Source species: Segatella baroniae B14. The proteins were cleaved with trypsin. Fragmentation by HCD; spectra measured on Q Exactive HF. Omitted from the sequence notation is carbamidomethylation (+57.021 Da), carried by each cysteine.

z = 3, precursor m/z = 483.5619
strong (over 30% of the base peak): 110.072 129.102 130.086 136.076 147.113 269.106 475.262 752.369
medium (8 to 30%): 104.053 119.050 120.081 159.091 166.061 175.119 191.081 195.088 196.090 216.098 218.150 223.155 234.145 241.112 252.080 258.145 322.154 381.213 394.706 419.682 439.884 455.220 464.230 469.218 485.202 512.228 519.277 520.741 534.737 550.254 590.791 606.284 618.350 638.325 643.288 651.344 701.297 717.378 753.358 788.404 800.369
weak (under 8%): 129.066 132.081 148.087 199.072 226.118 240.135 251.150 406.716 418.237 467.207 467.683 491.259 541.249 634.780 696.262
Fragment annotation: 147.113 [y1]; 218.150 [y2]; 381.213 [y3]; 651.344 [y6]; 788.404 [y7]; 394.706 [y7++]; 590.791 [y11++]; 439.884 [y12+++]; 269.106 [b2]; 485.202 [b9++]; 534.737 [b10++]; 129.102 [y1-H2O]; 130.086 [y1-NH3]; 241.112 [a2]; 195.088 [internal HG]; 104.053 [imm. M]; 110.072 [imm. H]; 120.081 [imm. F]; 136.076 [imm. Y]
Top candidate: MHGSFTHGNVYAK
Confidence: 0.99
Modifications: none
Monoisotopic mass: 1447.6667 Da
Precursor mass error: -1.9 ppm
Intensity explained: 50%
Bonds covered: 8 of 12
Taxon: Segatella baroniae
Measured neutral mass: 1447.664 Da
Order not fixed by the main ion series: G3-T6, G8-N9